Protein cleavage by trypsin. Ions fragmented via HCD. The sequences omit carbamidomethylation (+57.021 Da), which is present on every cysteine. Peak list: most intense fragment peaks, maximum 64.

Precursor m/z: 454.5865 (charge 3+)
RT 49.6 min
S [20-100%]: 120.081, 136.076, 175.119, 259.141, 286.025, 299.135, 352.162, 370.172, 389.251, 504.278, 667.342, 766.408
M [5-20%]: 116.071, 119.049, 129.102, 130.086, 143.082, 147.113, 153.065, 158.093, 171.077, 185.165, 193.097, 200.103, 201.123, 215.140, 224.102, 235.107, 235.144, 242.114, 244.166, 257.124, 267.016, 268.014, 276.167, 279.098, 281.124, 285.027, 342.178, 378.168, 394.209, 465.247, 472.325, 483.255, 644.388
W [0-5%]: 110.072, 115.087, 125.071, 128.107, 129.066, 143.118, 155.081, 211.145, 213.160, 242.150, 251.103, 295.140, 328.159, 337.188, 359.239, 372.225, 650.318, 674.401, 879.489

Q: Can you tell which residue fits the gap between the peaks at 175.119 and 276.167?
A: The distance between the peaks is 101.048, which fits the residue mass of threonine (T), 101.048.

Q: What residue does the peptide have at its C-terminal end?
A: Arginine (R).

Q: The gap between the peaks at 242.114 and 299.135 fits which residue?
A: A residue mass of 57.021, that of glycine (G), matches the observed gap of 57.021.

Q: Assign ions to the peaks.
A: 370.172 b5, 136.076 immonium Y, 667.342 y5, 299.135 b4, 389.251 y3, 504.278 y4, 175.119 y1, 766.408 y6, 259.141 y2-NH3, 352.162 b5-H2O, 483.255 b6, 465.247 b6-H2O, 242.114 b3, 279.098 YD internal, 143.082 a2, 342.178 a5, 276.167 y2, 281.124 b4-H2O, 158.093 y1-NH3, 171.077 b2, 200.103 AAG internal, 153.065 b2-H2O, 378.168 VYD internal, 185.165 LV-CO internal, 224.102 b3-H2O, 215.140 IT internal, 879.489 y7, 129.066 AG internal, 372.225 y3-NH3, 251.103 YD-CO internal, 650.318 y5-NH3, 242.150 GAL internal, 213.160 LV internal

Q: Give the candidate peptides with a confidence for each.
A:
1) [+42.0106]-GAAGALLVYDITR 99%